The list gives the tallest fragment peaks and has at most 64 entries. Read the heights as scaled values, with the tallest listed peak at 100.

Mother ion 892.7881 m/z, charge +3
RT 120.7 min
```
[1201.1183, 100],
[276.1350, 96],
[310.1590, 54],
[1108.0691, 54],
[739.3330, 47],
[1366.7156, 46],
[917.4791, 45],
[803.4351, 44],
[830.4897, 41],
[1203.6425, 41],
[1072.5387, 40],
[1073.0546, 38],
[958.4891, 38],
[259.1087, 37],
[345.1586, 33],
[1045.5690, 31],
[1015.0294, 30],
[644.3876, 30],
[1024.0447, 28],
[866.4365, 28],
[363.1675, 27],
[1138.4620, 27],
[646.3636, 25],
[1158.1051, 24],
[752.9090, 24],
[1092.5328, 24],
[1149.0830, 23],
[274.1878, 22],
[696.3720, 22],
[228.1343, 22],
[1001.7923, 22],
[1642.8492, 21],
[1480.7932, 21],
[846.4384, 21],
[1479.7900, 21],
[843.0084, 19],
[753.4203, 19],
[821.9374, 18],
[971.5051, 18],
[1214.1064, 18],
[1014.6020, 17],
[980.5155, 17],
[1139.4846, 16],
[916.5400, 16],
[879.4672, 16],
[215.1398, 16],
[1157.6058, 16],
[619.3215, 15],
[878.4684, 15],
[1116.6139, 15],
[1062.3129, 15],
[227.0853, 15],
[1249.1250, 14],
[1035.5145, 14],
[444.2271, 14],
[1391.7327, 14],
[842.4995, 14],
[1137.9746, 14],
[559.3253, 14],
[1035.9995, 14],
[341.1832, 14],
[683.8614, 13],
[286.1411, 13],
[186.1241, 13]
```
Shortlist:
  FQSVADLC[+57.0215]LYLYSAKAQVTGQSAR [0.99]
Calculated monoisotopic mass: 2675.3377 Da; Error: +1.8 ppm; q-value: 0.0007; Neutral mass: 2675.342 Da; Order not shown by the fragments: F1-Q2, Q17-V18, T19-R24
Explained peaks: y22++ = 1201.1183, b2+ = 276.1350, y6++ = 310.1590, y20++ = 1108.0691, y13+ = 1366.7156, y9+ = 917.4791, y12+ = 1203.6425, y19++ = 1072.5387, y17++ = 958.4891, b2-NH3+ = 259.1087, b3-H2O+ = 345.1586, y10+ = 1045.5690, y18++ = 1015.0294, b3+ = 363.1675, y21++ isotope = 1158.1051, y21-NH3++ = 1149.0830, int(QV) = 228.1343, y15+ = 1642.8492, y14+ isotope = 1480.7932, y8+ = 846.4384, y14+ = 1479.7900, y15++ = 821.9374, y21++ = 1157.6058, y6+ = 619.3215, y16++ = 878.4684, y11+ = 1116.6139, b4-H2O+ = 444.2271, y13++ = 683.8614, int(VAD) = 286.1411

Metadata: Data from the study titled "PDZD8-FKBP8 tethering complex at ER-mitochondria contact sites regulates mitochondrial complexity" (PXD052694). Biological source: Mus musculus. The sample: strain: Neuro2a; material: cells; genotype: Pdzd8-V5-TurboID knock-in; treatment: biotin; dose: 50 µM; time: 30 min; medium: DMEM complete; extract: streptavidin-enriched biotinylated peptides. Proteins were subjected to digestion with trypsin. Analysis was carried out on Q Exactive.